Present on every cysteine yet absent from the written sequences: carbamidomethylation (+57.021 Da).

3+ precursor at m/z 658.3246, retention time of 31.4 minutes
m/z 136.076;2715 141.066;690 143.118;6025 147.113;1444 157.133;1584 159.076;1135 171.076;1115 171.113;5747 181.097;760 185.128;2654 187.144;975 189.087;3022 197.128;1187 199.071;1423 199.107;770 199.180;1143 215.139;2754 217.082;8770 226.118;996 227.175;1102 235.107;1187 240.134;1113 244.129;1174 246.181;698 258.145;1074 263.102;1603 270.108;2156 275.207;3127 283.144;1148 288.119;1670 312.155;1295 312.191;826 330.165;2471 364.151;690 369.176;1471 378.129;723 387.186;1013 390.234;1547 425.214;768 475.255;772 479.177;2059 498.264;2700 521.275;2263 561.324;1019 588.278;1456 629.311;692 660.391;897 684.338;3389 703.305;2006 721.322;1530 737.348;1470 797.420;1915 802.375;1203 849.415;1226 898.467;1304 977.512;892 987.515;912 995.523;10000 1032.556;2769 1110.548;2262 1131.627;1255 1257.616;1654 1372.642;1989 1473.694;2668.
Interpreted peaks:
147.113 y1
275.207 y2
390.234 y3
521.275 y4
684.338 y5
797.420 y6
898.467 y7
995.523 y8
498.264 y8^2+
1110.548 y9
1257.616 y10
629.311 y10^2+
1372.642 y11
1473.694 y12
737.348 y12^2+
171.113 b2
258.145 b3
387.186 b4
977.512 y8-H2O
849.415 y14-H2O^2+
240.134 b3-H2O
369.176 b4-H2O
143.118 a2
141.066 AS-H2O internal
159.076 AS internal
181.097 PT-H2O internal
187.144 IT-CO internal
189.087 SE-CO internal
197.128 IT-H2O internal
199.071 SE-H2O internal
199.107 PT internal
215.139 IT internal
217.082 SE internal
235.107 DF-CO internal
244.129 DK internal
263.102 DF internal
270.108 ASE-H2O internal
288.119 ASE internal
312.155 SEI-H2O internal
312.191 PTL internal
330.165 SEI internal
364.151 TDF internal
378.129 DFD internal
475.255 PTLY internal
479.177 TDFD internal
721.322 PTLYMD internal
136.076 Imm-Y
Potential peptides:
1. VASEITDFDPTLYMDKK | almost certain
Formula: C88H137N19O30S; Share of listed intensity explained: 81%; Bonds covered: 15 of 16; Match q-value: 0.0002; Protein match: 3-oxoacyl-[acyl-carrier-protein] synthase 2 (fabF, L7VRH8); Protein positions: 49-65; Precursor neutral mass: 1971.952 Da
Probably mixed in: IAVGSDLVSLDVK, 2+, precursor 658.38. Ions: b2 185.128, y2 246.181, y5 561.324, y6 660.391, y10 1032.556, y11 1131.627

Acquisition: Conditions of this sample: organism: SEM1b microbial consortium (Ruminiclostridium thermocellum, Coprothermobacter proteolyticus, Methanothermobacter thermautotrophicus and others); material: cells from culture; medium: spruce cellulose medium; time: 13 h. The sample was digested using trypsin. Instrument and fragmentation method: Q Exactive, HCD.